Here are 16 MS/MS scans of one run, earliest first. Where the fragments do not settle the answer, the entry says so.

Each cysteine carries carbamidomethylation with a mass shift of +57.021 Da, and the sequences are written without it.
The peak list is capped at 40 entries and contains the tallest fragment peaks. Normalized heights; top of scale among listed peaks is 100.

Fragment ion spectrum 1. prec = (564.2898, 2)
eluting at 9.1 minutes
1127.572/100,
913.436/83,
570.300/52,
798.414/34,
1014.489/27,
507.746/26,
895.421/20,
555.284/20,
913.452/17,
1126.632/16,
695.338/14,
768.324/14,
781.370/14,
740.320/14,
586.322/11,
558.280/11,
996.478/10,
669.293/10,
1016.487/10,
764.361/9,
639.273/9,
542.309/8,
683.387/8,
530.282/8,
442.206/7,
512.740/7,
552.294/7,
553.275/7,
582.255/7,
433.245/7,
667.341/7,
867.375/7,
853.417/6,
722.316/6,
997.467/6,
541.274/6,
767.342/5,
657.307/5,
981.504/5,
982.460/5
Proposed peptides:
#1 LTDDLHSAQK [confident]
Order taken from the database: S7-A8, Q9-K10
Ions assigned:
y4 433.25
y9^2 507.75
a5 530.28
y5-18 552.29
y5-17 553.28
precursor-18^2 555.28
b5 558.28
y5 570.30
a6 667.34
y6 683.39
b6 695.34
b7-18 764.36
y7 798.41
b8 853.42
y8-18 895.42
y8 913.44
y9-18 996.48
y9-17 997.47
y9 1014.49
precursor 1127.57

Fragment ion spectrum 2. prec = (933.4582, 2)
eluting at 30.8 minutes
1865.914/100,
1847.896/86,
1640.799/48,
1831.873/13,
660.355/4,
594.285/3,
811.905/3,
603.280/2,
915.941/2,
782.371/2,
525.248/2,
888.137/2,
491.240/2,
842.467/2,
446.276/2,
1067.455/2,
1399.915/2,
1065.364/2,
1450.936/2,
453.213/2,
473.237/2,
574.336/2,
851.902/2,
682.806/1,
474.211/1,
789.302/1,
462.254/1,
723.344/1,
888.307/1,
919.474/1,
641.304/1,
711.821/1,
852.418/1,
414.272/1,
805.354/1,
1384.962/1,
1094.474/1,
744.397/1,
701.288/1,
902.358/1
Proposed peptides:
#1 QPHQTLNEEQSQWIK [fairly confident]
Protein: THO complex subunit 1 (EDS130_LOCUS12336, A0A814D6H7)
Location: 340-354
Order taken from the database: Q1-P2, H3-Q4, T5-Q10, W13-K15
Ions assigned:
y3 446.28
b4-17 474.21
b4 491.24
y4 574.34
b10^2 603.28
y13-18^2 811.91
b14-17^2 851.90
y13 1640.80
precursor 1865.91

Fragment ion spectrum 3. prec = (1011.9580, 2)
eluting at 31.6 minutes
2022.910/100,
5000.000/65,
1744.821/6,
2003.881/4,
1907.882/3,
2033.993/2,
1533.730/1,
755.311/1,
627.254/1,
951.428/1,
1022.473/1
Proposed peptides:
#1 DYPNHQFVAGGSTQNTMR [fairly confident]
Order taken from the database: P3-N4, F7-V8, G10-R18
Ions assigned:
b5 627.25
b6 755.31
y9 951.43
y10 1022.47
y14 1533.73
y16 1744.82
y17 1907.88
precursor 2022.91

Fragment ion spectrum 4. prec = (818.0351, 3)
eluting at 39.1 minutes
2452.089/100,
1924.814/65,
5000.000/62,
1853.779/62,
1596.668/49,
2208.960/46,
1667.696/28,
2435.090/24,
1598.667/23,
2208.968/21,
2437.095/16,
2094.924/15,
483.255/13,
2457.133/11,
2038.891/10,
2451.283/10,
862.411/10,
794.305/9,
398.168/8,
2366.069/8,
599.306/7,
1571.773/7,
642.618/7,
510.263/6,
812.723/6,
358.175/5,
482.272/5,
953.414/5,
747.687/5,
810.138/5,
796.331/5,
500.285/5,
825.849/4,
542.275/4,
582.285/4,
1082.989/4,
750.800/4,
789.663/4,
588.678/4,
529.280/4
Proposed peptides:
#1 SGVNGIAWAPHSACHICTAGDDR [fairly confident]
Order taken from the database: S1-V3, G5-I6, P10-I16, C17-R23
Ions assigned:
b4 358.18
b5-17 398.17
b6-18 510.26
b7-17 582.29
b7 599.31
y7 794.31
y15-17^2 825.85
y14 1596.67
y15 1667.70
y16 1853.78
y17 1924.81
y19 2094.92
y20 2208.97
precursor 2452.09

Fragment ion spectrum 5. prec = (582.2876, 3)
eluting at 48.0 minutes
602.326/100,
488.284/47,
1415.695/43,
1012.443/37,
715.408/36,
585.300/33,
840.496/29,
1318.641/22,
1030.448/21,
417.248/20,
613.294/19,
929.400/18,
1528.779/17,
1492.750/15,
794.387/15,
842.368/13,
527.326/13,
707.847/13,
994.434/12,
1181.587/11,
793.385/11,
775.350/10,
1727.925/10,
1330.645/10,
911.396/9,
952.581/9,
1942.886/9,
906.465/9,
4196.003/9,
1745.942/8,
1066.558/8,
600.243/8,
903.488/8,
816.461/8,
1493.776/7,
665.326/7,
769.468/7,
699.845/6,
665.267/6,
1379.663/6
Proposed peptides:
#1 SELPHDYSTLNALER [confident]
Order taken from the database: S1-E2, L13-R15
Ions assigned:
y3 417.25
y4 488.28
y5-17 585.30
PHDYS internal 600.24
y5 602.33
y12-17^2 699.85
y6 715.41
y7 816.46
b7 842.37
y8 903.49
b8-18 911.40
b8 929.40
b9-18 1012.44
b9 1030.45
y9 1066.56
y10 1181.59
y11 1318.64
y12 1415.70
y13 1528.78

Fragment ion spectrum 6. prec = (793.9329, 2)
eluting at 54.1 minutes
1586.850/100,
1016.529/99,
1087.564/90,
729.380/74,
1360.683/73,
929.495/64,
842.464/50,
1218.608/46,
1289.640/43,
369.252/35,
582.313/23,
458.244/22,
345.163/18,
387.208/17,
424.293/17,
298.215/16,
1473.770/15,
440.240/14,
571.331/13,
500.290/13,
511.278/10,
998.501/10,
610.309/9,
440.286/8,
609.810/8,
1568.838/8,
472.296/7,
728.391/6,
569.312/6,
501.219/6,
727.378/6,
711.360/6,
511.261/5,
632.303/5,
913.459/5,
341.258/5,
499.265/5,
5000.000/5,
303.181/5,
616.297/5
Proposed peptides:
#1 IIAAMASSIFAAHQR [confident]
Order taken from the database: Q14-R15
Ions assigned:
b3 298.22
y2 303.18
a4 341.26
AAMA internal 345.16
b4 369.25
IAAM internal 387.21
y3 440.24
a5 472.30
b5 500.29
y4 511.28
b6 571.33
y5 582.31
y11^2 609.81
y11^2 isotope 610.31
b8-18 727.38
y14-18^2 728.39
y6 729.38
y7 842.46
y8 929.50
y9 1016.53
y10 1087.56
y11 1218.61
y12 1289.64
y13 1360.68
y14 1473.77
precursor 1586.85

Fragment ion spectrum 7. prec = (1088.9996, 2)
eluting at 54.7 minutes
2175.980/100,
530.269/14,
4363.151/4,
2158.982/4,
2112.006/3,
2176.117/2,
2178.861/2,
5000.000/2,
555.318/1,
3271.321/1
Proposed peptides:
#1 VDIINMSYGEDCHIPNSGR [tentative]
Ions assigned:
y5 530.27
b5 555.32

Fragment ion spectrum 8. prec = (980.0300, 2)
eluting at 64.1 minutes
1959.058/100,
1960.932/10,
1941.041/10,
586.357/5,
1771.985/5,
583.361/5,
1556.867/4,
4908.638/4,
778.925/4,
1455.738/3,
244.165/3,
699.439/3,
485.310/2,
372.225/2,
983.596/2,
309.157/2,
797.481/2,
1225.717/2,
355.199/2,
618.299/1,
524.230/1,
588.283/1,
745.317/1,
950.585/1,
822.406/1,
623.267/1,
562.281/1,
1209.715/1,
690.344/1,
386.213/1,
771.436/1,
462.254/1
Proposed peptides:
#1 TSTISFNTASHLLTIQPK [fairly confident]
Order taken from the database: T1-I4, S5-L12, P17-K18
Ions assigned:
y2 244.17
y3-17 355.20
y3 372.23
y4 485.31
y5 586.36
y6 699.44
y14^2 778.93
y14 1556.87
precursor 1959.06

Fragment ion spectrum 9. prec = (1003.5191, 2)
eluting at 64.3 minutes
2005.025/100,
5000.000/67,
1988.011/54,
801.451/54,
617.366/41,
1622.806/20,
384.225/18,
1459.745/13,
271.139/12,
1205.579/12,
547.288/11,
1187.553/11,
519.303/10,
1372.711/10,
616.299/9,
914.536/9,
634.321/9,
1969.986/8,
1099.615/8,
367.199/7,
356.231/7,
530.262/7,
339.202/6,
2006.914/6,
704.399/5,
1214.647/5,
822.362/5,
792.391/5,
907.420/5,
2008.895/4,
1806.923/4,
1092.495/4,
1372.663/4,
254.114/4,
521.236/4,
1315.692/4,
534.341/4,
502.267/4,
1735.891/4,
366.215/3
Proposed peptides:
#1 QAAIYSGTDANLPSPPYIK [confident]
Order taken from the database: Q1-A2, A10-N11, P15-K19
Ions assigned:
b3-17 254.11
b3 271.14
a4 356.23
b4-18 366.22
b4-17 367.20
b4 384.23
b5-17 530.26
b5 547.29
y5 617.37
b6 634.32
y6 704.40
b8 792.39
y7 801.45
b9 907.42
y8 914.54
b11 1092.50
y10 1099.62
b12 1205.58
y11 1214.65
y12 1315.69
y13 1372.71
y14 1459.75
y15 1622.81
y16 1735.89
y17 1806.92

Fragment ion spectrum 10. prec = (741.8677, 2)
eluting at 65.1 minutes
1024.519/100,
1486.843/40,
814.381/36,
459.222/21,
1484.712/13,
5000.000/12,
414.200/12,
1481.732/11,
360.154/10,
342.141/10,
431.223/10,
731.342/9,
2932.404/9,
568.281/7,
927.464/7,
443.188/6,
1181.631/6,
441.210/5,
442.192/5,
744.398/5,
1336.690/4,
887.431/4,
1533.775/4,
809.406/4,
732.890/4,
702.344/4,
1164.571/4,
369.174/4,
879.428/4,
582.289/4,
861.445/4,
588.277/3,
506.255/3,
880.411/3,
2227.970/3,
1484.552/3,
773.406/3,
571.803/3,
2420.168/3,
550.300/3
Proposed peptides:
#1 ASSNVPLPEMYFK [fairly confident]
Order taken from the database: A1-N4, P8-E9, M10-K13
Ions assigned:
b4-18 342.14
b4 360.15
a5 431.22
b5-18 441.21
b5-17 442.19
b5 459.22
PLPEM internal 568.28
y4 588.28
PLPEMY internal 731.34
y6 814.38
y7 927.46
y8 1024.52

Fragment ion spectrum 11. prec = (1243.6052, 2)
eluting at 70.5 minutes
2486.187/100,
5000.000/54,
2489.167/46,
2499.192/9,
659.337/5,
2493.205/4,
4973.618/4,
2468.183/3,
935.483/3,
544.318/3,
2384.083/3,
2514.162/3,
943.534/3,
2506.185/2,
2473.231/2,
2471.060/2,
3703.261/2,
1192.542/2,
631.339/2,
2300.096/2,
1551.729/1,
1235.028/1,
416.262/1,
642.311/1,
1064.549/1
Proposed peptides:
#1 VSGTSNIYLFDCGEGTQIQIQR [fairly confident]
Protein: Uncharacterized protein (EDS130_LOCUS26627, A0A816E0E7)
Location: 26-47
Order taken from the database: V1-S2, G3-I7, Y8-L9, F10-E14, G15-I18, I20-R22
Ions assigned:
y3 416.26
y4 544.32
a7 631.34
b7-17 642.31
b7 659.34
b9 935.48
y8 943.53
b10-18 1064.55
y13 1551.73
y20 2300.10
precursor 2486.19

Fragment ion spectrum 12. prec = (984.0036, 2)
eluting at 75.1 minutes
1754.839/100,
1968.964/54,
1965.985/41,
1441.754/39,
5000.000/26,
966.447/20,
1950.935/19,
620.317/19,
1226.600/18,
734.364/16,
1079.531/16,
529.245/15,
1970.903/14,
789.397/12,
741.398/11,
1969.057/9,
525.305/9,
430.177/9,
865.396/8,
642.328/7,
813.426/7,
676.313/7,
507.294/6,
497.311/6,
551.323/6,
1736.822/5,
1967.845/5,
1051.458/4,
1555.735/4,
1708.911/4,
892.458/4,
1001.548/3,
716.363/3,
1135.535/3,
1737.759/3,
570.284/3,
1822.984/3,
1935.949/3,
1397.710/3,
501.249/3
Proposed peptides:
#1 LVPTCAVFITMNPGYAGR [fairly confident]
Order taken from the database: L1-V2, P3-A6, P13-R18
Ions assigned:
PTCA internal 430.18
PTCAV internal 529.25
y6 620.32
b6 642.33
PTCAVF internal 676.31
y7 734.36
b7 741.40
y8 865.40
y9 966.45
b9 1001.55
y10 1079.53
y11 1226.60
y16-18 1736.82
y16 1754.84

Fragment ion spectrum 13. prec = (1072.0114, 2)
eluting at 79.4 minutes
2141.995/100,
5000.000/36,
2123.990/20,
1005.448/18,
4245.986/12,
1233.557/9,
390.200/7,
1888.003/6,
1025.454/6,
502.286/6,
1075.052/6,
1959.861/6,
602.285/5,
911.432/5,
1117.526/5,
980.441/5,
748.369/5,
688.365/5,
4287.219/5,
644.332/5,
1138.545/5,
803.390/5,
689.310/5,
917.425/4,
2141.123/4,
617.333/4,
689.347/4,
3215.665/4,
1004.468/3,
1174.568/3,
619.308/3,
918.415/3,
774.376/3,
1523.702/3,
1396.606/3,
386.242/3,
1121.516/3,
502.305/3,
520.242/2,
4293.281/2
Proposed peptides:
#1 LAVAFDMYDISNDGQIDQK [fairly confident]
Protein: EF-hand domain-containing protein (XAT740_LOCUS27587, A0A815BXZ4)
Location: 106-124
Order taken from the database: L1-F5, D9-I10, G14-I16, D17-K19
Ions assigned:
y3 390.20
b5 502.31
b6 617.33
y6 688.37
y12-18^2 689.31
b7 748.37
y7 803.39
b8 911.43
y8 917.43
y9 1004.47

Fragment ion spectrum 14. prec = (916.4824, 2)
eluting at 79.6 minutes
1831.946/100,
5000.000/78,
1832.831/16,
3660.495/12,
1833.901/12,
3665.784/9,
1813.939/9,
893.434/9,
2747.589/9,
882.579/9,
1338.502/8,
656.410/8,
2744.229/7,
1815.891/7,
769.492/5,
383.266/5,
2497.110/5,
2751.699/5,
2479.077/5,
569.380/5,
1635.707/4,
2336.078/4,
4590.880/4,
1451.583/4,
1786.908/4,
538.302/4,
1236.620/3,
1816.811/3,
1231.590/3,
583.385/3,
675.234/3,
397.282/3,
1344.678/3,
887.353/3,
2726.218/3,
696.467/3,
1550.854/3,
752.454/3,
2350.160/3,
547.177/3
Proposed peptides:
#1 KIVEILDEISDEICR [tentative]
Ions assigned:
b5 583.39
b6 696.47
precursor 1831.95

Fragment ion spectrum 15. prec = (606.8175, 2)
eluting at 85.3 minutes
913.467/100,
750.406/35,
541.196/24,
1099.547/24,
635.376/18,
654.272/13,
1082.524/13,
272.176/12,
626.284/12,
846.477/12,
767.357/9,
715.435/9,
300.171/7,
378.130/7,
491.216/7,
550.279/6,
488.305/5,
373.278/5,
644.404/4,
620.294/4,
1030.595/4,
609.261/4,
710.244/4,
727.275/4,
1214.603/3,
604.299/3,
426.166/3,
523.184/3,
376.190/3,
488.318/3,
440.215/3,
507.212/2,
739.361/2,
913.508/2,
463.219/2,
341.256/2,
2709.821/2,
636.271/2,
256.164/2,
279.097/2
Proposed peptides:
#1 LWYDFDLLK [tentative]
#2 IWYDFDLLK [tentative]
I/L variants: identical fragment masses.
Ions assigned for the first candidate:
a2 272.18
YD internal 279.10
b2 300.17
y3 373.28
FDL internal 376.19
DFD internal 378.13
YDF internal 426.17
y4 488.31
DFDL internal 491.22
YDFD internal 541.20
y8^2 550.28
y5 635.38
y6 750.41
y7 913.47
y8-17 1082.52
y8 1099.55

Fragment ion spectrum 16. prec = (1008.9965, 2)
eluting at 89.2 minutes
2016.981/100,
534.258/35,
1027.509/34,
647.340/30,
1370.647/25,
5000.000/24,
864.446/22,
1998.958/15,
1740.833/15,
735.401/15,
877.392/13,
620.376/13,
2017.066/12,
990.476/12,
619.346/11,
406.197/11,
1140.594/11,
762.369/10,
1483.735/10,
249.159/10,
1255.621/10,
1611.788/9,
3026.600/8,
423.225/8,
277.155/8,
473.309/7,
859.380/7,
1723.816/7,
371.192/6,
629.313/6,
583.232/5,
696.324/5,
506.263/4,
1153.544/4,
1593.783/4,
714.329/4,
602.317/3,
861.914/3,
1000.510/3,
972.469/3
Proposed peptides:
#1 YIEQIDDLYEDFNVIK [confident]
Order taken from the database: Y1-I2, N13-K16
Ions assigned:
a2 249.16
b2 277.16
IEQ internal 371.19
b3 406.20
y4 473.31
a4 506.26
b4 534.26
a5 619.35
y5 620.38
b5 647.34
y6 735.40
b6 762.37
b7-18 859.38
y14-18^2 861.91
y7 864.45
b7 877.39
b8-18 972.47
b8 990.48
y8 1027.51
y9 1140.59
b9 1153.54
y10 1255.62
y11 1370.65
y12 1483.74
y13-18 1593.78
y13 1611.79
y14-17 1723.82
y14 1740.83
precursor 2016.98

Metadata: Derived from Adineta vaga. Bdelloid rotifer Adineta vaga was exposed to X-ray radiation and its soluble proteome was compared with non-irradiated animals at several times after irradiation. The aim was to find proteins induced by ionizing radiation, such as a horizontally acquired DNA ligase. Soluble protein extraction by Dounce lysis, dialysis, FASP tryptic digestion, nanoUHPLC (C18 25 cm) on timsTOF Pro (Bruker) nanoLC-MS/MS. Conditions of this sample: material: whole animal soluble protein extract. The protease here was trypsin. Mass spectrometer: timsTOF Pro.